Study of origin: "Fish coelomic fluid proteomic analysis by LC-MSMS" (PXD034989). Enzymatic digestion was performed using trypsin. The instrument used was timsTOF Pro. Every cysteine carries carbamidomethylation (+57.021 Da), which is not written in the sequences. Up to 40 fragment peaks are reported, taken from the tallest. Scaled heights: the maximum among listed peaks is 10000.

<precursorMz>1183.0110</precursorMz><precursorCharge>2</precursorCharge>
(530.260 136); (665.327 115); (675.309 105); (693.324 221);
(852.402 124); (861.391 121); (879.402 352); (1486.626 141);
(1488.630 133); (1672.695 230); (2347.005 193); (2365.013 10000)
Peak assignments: {"1486.626": "y12", "1672.695": "y13 +W", "530.260": "b4", "693.324": "b5 +Y", "879.402": "b6 +W", "675.309": "b5-18", "861.391": "b6-18", "665.327": "a5", "2365.013": "precursor"}
Match: TWIEYWPTEAECQTEEHR
Conf.: 60%
Alternatives: anything else (confidence 40%)
Measured neutral mass: 2364.007 Da